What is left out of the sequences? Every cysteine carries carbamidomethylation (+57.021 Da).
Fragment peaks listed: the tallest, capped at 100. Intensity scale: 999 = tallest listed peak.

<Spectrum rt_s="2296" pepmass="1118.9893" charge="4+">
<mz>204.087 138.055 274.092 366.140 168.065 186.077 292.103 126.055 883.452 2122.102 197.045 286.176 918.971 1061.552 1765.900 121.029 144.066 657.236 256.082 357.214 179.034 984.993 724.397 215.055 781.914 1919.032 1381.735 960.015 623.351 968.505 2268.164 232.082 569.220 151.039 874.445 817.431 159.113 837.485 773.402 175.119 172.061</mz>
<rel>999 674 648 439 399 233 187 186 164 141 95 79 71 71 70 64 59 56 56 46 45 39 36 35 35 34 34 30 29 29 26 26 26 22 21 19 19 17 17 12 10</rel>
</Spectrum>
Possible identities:
#1 SVVAPATDGGLN[Glycan:HexNAc5Hex5Fuc1NeuAc2]LTSTFLR (90%)
PTMs: an N-glycan of composition HexNAc5Hex5Fuc1NeuAc2 on N12; Elemental formula: C182H298N30O98; Theoretical neutral mass: 4471.9257 Da; Explained intensity: 82%; Source protein: Prostaglandin-H2 D-isomerase (PTGDS, P41222); Precursor neutral mass: 4471.928 Da
Interpreted peaks: 138.06 = HexNAc fragment oxonium, 144.07 = HexNAc fragment oxonium, 159.11 = a2, 168.07 = HexNAc-2H2O oxonium, 175.12 = y1, 186.08 = HexNAc-H2O oxonium, 204.09 = HexNAc oxonium, 274.09 = NeuAc-H2O oxonium, 286.18 = b3, 292.10 = NeuAc oxonium, 357.21 = b4, 366.14 = HexHexNAc oxonium, 623.35 = y5, 657.24 = HexHexNAcNeuAc oxonium, 724.40 = y6, 773.40 = y15-NH3++, 781.91 = y15++, 817.43 = y16++, 837.49 = y7, 960.02 = Y0++, 968.51 = b11, 1061.55 = Y1++, 1919.03 = Y0, 2122.10 = Y1, 2268.16 = Y1+Fuc

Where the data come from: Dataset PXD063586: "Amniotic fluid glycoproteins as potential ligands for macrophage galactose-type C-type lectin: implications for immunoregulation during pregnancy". Biological source: Homo sapiens. Sample conditions: material: amniotic fluid. The peptides result from digestion with trypsin. Instrument for these spectra: Orbitrap Exploris 480.